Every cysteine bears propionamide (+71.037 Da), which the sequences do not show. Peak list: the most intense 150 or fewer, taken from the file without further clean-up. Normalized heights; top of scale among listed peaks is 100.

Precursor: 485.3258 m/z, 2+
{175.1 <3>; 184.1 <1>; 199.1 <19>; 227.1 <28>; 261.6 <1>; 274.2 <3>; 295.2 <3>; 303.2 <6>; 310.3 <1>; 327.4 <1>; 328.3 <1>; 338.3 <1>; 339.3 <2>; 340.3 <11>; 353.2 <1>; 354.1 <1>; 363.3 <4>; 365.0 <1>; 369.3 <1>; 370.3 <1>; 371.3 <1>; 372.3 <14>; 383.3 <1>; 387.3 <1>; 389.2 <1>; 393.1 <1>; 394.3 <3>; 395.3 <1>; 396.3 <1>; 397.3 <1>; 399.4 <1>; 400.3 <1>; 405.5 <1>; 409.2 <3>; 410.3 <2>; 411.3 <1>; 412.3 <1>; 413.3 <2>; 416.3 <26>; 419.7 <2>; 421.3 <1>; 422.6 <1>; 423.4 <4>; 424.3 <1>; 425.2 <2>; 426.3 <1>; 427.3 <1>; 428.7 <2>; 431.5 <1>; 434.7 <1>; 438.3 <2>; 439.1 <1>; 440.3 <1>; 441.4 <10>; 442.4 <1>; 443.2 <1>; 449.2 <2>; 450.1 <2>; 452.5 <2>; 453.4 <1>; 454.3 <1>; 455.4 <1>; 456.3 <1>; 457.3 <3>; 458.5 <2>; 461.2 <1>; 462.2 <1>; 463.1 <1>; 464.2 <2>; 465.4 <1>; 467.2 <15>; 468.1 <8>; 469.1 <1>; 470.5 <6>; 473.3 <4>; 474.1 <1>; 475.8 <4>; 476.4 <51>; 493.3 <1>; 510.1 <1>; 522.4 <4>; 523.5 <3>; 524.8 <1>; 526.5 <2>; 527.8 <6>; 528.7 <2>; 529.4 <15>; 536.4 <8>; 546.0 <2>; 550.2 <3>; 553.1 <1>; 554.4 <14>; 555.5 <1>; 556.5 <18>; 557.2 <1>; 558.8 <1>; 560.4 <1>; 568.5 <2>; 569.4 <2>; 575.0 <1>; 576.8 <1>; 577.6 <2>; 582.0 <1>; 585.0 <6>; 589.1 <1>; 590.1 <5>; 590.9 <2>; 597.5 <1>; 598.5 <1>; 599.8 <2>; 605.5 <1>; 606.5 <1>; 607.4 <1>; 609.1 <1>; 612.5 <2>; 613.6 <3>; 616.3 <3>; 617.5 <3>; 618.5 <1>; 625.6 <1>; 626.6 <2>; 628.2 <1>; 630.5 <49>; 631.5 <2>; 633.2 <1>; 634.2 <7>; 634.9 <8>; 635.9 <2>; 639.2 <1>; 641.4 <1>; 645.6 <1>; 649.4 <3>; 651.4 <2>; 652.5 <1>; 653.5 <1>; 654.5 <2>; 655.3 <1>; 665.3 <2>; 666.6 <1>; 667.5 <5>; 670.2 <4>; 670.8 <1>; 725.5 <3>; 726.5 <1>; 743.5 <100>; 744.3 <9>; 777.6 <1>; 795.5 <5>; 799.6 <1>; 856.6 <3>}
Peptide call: LLLTLIQR
Confidence: 99%
Modified residues: none
Theoretical neutral mass: 968.6383 Da
Residues the ladder does not order: none
Annotated peaks:
  175.1 y1
  199.1 a2
  227.1 b2
  303.2 y2
  340.3 b3
  372.3 y6++
  413.3 a4
  416.3 y3
  423.4 b4-H2O
  424.3 b4-H2O 13C
  441.4 b4
  442.4 b4 13C
  476.4 precursor-H2O++
  526.5 a5
  529.4 y4
  536.4 b5-H2O
  554.4 b5
  555.5 b5 13C
  612.5 y5-H2O
  630.5 y5
  631.5 y5 13C
  649.4 b6-H2O
  667.5 b6
  725.5 y6-H2O
  726.5 y6-H2O 13C
  743.5 y6
  795.5 b7
  856.6 y7

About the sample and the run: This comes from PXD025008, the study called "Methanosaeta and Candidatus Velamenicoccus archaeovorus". Conditions of this sample: run type: fraction series; organism: Methanosaeta and Candidatus Velamenicoccus archaeovorus (enrichment culture); material: cells; medium: methanogenic medium with limonene as carbon source; extract: 10 000 S pellet (10kS cells); fraction: gel slice 10. Digestion was done with trypsin. Acquisition: CID on LTQ Orbitrap Velos. MS2 resolution: low (0.5 m/z tolerance).